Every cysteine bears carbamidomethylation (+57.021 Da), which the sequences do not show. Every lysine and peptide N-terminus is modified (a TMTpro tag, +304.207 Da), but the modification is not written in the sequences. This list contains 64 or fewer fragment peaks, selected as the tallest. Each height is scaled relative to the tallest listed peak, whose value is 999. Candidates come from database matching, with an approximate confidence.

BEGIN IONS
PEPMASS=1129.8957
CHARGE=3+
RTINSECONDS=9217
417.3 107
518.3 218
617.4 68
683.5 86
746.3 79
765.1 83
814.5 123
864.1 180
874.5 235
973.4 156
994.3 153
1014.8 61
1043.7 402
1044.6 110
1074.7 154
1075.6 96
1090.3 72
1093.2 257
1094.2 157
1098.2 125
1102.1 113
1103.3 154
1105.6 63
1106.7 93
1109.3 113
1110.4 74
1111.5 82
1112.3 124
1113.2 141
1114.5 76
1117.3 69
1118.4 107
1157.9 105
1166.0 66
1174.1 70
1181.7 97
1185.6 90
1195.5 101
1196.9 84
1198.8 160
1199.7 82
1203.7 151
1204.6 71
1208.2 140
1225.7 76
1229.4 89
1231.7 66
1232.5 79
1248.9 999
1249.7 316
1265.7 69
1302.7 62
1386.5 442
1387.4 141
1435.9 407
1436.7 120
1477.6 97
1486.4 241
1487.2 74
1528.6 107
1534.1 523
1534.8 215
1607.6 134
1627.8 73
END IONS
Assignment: EM(ox)QDQGENLYVVMEVVETVQEVTLER, probability 90%
PTMs: oxidation on M2
Molecular formula: C138[13C]7H236N34[15N]2O52S2
Calculated monoisotopic mass: 3386.6546 Da
Matched intensity: 61%
Neutral mass: 3386.665 Da
Order not fixed by the main ion series: E1-L9, M13-E14, L24-E25
Peaks accounted for: 1248.9 b19-H2O++, 1534.1 b24-H2O++, 1386.5 b21++, 1435.9 b22++, 1043.7 b15++, 1093.2 b16++, 1486.4 b23++, 874.5 y7, 518.3 y4, 864.1 b12++, 973.4 y8, 1074.7 y9, 994.3 b14++, 1203.7 y10, 1208.2 b18++, 1607.6 b25++, 814.5 b11++, 417.3 y3, 1528.6 b10, 1157.9 b17++, 1075.6 y9 13C, 1185.6 y10-H2O, 683.5 b9++, 765.1 b10++, 746.3 y6, 1627.8 b11, 1204.6 y10 13C, 617.4 y5, 1302.7 y11

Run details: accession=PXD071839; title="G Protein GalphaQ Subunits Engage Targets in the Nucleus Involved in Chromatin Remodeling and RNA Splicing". Biological source: Homo sapiens. Recorded for this sample: strain: HEK293A; material: cells; extract: streptavidin pulldown of biotinylated proteins; multiplexed conditions: Galphaq(Q209L)-TurboID, Galphaq(wild type)-TurboID, TurboID-CaaX control. Peptides were produced with trypsin as the protease. Mass spectrometer Orbitrap Fusion, fragmentation CID. Low-resolution MS/MS; allow 0.5 m/z on fragment masses.